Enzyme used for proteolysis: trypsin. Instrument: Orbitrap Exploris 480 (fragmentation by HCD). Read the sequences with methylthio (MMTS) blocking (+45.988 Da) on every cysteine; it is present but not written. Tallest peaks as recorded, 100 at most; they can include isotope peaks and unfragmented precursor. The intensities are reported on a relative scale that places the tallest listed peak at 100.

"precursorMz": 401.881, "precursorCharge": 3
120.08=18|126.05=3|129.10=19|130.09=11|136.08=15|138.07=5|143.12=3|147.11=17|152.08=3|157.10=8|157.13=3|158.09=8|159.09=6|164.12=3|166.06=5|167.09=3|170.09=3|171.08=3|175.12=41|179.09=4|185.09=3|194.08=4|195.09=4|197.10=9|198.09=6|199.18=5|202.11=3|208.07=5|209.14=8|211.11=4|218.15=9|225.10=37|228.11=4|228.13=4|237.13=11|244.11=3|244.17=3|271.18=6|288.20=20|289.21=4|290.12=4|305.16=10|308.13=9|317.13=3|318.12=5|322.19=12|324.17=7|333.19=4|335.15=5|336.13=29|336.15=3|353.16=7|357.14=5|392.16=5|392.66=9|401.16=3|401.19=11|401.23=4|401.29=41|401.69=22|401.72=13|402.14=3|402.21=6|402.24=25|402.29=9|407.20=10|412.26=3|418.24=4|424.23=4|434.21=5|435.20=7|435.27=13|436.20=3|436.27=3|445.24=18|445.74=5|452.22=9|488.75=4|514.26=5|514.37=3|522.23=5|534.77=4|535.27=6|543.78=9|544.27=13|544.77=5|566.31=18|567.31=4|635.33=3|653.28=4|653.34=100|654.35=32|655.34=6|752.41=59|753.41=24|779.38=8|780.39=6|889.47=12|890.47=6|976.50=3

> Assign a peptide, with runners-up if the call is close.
{"VQSHVSMLFR": "near certain, 99%"}

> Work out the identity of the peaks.
imm F (120.08), y1-NH3+ (158.09), y1+ (175.12), int SH-CO (197.10), int HV-CO (209.14), b2-NH3+ (211.11), int SH (225.10), b2+ (228.13), int HV (237.13), y2-NH3+ (305.16), y2+ (322.19), int SHV (324.17), int QSH-H2O (335.15), int QSH (353.16), y3-NH3+ (418.24), a4+ (424.23), b4-H2O+ (434.21), b4-NH3+ (435.20), y3+ (435.27), b4-NH3+ M+1 (436.20), y3+ M+1 (436.27), y7++ (445.24), y7++ M+1 (445.74), b4+ (452.22), y8++ (488.75), y9-H2O++ (543.78), y9-NH3++ (544.27), y9-NH3++ M+1 (544.77), y4+ (566.31), y4+ M+1 (567.31), y5-H2O+ (635.33), y5+ (653.34), y5+ M+1 (654.35), y5+ M+2 (655.34), y6+ (752.41), y6+ M+1 (753.41), y7+ (889.47), y7+ M+1 (890.47), y8+ (976.50)

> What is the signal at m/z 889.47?
Ion y7+ is the peak at m/z 889.47: the last 7 residues (HVSMLFR), charge 1+.

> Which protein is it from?
aspartate--tRNA ligase (Mp_4g09670, A0AAF6B867), residues 241 to 250 (other genes whose proteins hold it: 1).

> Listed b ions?
b2 and b4.